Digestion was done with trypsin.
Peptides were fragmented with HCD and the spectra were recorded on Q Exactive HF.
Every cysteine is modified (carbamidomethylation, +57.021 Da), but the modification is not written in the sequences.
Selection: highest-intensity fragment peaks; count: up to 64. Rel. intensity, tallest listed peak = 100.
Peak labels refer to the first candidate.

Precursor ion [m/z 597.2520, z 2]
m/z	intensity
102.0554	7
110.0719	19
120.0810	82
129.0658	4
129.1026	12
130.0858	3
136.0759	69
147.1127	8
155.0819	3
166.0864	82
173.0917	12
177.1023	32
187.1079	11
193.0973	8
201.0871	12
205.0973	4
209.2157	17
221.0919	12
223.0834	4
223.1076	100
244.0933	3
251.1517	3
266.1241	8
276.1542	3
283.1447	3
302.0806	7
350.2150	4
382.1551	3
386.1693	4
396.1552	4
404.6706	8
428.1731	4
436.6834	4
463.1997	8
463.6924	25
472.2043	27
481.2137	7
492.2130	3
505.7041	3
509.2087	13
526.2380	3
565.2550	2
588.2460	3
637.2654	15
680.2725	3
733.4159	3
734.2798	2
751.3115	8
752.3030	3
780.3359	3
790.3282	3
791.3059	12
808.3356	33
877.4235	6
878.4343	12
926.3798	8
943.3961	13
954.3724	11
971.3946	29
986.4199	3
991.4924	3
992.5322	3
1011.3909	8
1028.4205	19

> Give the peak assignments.
mz,ion
166.0864,y_1+
223.1076,y_2+
386.1693,y_3+
129.0658,b_2+
244.0933,b_3+
509.2087,b_5+
637.2654,b_6+
751.3115,b_7+
808.3356,b_8+
404.6706,b_8++
971.3946,b_9+
1028.4205,b_10+
205.0973,y_2-H2O+
734.2798,b_7-NH3+
790.3282,b_8-H2O+
791.3059,b_8-NH3+
396.1552,b_8-NH3++
954.3724,b_9-NH3+
1011.3909,b_10-NH3+
505.7041,b_10-H2O++
481.2137,a_5+
780.3359,a_8+
943.3961,a_9+
588.2460,precursor-H2O++
193.0973,internal-GY-CO
221.0919,internal-GY
266.1241,internal-QH
110.0719,imm H
120.0810,imm F
136.0759,imm Y

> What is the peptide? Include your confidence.
AGDQHQNGYGF, probability 99%

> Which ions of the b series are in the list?
b2, b3, b5, b6, b7, b8, b9 and b10.